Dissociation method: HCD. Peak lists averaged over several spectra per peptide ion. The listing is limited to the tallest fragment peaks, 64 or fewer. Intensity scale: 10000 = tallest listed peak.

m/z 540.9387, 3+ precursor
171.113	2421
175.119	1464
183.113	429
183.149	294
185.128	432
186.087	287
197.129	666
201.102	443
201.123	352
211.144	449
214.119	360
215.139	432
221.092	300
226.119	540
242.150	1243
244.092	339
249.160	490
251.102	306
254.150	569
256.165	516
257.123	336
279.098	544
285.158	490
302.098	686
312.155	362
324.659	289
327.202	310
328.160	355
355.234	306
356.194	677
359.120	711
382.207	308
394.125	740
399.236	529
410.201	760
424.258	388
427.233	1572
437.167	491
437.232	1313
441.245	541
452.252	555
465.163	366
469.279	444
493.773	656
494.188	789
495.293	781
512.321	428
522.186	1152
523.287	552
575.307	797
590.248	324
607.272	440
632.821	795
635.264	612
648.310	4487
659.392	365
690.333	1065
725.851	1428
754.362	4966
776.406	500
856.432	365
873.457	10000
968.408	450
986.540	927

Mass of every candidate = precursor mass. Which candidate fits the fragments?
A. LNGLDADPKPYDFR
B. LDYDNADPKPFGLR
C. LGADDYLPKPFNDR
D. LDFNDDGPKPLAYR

C fits best. Matched b and y ions per candidate: 3 for A, 2 for B, 16 for C and 2 for D.

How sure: 99%
Fragment assignments: 171.113 = b2, 175.119 = y1, 183.149 = internal-LP-CO, 211.144 = internal-LP, 242.150 = b3, 244.092 = internal-GAD, 251.102 = internal-DY-CO, 279.098 = internal-DY, 302.098 = internal-ADD, 324.659 = y5^2+, 359.120 = internal-GADD, 394.125 = internal-DDY, 437.232 = y7^2+, 465.163 = internal-ADDY, 493.773 = y8^2+, 575.307 = y9^2+, 607.272 = a6, 632.821 = y10^2+, 635.264 = b6, 648.310 = y5, 690.333 = y11^2+, 725.851 = y12^2+, 754.362 = y13^2+, 776.406 = y6, 856.432 = y7-NH3, 873.457 = y7, 986.540 = y8